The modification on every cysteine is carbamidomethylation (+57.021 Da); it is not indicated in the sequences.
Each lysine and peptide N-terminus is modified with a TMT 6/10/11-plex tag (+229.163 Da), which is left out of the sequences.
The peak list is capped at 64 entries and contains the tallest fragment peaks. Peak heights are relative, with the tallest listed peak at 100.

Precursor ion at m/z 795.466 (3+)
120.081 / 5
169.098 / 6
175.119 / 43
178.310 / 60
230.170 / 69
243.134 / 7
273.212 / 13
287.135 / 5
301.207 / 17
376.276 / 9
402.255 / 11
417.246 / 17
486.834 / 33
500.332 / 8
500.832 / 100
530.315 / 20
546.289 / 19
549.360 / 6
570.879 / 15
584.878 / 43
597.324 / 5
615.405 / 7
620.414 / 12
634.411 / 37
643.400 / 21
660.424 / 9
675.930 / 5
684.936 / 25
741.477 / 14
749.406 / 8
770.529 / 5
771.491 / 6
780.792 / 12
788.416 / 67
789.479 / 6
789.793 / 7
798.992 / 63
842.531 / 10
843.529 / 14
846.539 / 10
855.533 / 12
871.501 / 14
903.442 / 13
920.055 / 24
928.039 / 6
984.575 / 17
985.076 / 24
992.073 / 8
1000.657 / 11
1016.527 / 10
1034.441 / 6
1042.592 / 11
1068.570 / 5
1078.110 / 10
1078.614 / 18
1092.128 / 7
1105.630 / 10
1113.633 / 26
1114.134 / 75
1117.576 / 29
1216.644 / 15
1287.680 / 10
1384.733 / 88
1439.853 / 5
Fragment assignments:
y1 175.12
y3 417.25
y4 546.29
y6 788.42
y7 903.44
y8 1016.53
y9 1117.58
y10 1216.64
y11 1287.68
y12 1384.73
y13++ 871.50
y14++ 928.04
y15++ 992.07
y16++ 1042.59
b1 301.21
b2 402.26
b3 530.32
b4 643.40
b5 1000.66
b5++ 500.83
b6++ 549.36
b7++ 584.88
b8++ 634.41
b9++ 684.94
b10++ 741.48
b11++ 798.99
b12++ 855.53
b13++ 920.06
b14++ 984.58
b16++ 1105.63
y2-NH3 287.14
b9-H2O++ 675.93
a1 273.21
a4 615.41
precursor-NH3+++ 789.79
internal-PA 169.10
internal-LE 243.13
internal-PAVTID 597.32
cleaved tag 230.17
b14++ 13C 985.08
Proposed sequence: ATQLKPAVTIDLEELER, confident
Modifications: only the fixed ones | Molecular formula: C100[13C]8H184N24[15N]2O33 | Calculated mass: 2383.3728 Da | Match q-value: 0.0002

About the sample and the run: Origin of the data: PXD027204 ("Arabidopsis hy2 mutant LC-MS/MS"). Sample organism: Arabidopsis thaliana. Sample conditions: strain: Col-4; material: seedlings; genotype: wild type; medium: half-strength Murashige and Skoog, 1% sucrose, agar; fraction: 5. The protein sample was treated with trypsin for digestion. Setup: Orbitrap Fusion Lumos, HCD.